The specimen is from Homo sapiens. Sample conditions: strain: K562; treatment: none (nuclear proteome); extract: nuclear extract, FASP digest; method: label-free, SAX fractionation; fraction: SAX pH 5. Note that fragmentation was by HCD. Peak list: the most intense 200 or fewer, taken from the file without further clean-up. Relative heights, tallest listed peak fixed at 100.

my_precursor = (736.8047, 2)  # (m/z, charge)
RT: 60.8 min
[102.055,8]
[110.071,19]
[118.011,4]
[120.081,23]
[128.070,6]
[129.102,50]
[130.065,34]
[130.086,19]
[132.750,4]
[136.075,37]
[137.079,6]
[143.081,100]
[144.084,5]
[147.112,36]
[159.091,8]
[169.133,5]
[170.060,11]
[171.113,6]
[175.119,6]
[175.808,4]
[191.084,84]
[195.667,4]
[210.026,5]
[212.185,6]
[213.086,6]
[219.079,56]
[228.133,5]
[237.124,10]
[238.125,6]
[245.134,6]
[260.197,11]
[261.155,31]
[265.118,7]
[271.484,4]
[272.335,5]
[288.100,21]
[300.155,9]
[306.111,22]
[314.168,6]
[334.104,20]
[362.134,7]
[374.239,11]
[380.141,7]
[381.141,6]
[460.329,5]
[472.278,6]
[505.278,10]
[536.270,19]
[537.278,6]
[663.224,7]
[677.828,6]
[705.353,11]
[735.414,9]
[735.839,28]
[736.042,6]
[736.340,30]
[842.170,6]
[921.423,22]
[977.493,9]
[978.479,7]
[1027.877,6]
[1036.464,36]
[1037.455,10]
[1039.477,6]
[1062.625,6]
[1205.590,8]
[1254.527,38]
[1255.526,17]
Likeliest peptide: SMSMDSEEAMINK
P(correct): 0.99
PTMs: none
Calculated mass: 1471.5993 Da
Backbone bonds with an ion: 9 of 12
Protein match: Cullin-2 (CUL2, Q13617)
Species: Homo sapiens
Residues whose order the peaks leave open: S1-M2, S6-E7, E8-A9
Fragment annotation:
mz,ion
191.084,a(2)+
219.079,b(2)+
129.102,y(1)-H2O+
1254.527,y(11)+
1036.464,y(9)+
147.112,y(1)+
261.155,y(2)+
921.423,y(8)+
306.111,b(3)+
288.100,b(3)-H2O+
334.104,internal SMD
130.086,y(1)-NH3+
1255.526,y(11)+ M+1
705.353,y(6)+
374.239,y(3)+
505.278,y(4)+
102.055,immonium E
228.133,internal IN